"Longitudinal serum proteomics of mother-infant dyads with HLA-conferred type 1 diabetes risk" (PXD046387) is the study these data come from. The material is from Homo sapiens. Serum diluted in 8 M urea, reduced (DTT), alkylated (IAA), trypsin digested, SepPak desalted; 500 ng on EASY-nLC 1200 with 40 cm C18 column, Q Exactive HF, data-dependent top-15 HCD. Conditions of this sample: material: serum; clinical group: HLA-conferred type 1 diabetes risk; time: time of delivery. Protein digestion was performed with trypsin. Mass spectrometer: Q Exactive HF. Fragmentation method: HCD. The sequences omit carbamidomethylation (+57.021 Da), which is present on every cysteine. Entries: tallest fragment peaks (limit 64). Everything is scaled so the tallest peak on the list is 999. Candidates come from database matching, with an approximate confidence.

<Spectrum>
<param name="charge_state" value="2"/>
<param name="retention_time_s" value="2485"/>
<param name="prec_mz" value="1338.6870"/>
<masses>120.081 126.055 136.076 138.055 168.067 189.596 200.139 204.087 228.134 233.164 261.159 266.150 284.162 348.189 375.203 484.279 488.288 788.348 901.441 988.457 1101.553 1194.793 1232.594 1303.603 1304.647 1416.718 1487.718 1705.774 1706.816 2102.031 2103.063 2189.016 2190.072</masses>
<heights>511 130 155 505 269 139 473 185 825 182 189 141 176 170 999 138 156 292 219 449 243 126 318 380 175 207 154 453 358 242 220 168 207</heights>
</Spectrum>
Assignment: NIFISPVSISMALAMLSLGTCGHTR (confidence 99%)
Modified residues: only the fixed ones
Formula: C116H194N32O34S3
Monoisotopic mass: 2675.3597 Da
Bonds covered: 12 of 24
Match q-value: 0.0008
Protein match: Corticosteroid-binding globulin (SERPINA6, P08185)
Protein positions: 62-86
Species: Homo sapiens
Measured neutral mass: 2675.359 Da
Order not fixed by the main ion series: N1-I2, P6-M11, G19-R25
Matched peaks:
  788.348 y7
  901.441 y8 +L
  988.457 y9 +S
  1101.553 y10 +L
  1232.594 y11 +M
  1303.603 y12 +A
  1416.718 y13 +L
  1487.718 y14 +A
  2102.031 y20
  228.134 b2 +NI
  375.203 b3 +F
  488.288 b4 +I
  2190.072 b21-17
  200.139 a2
  233.164 IF-28 internal
  261.159 IF internal
  266.150 SPV-18 internal
  284.162 SPV internal
  484.279 PVSIS internal
  120.081 imm(F)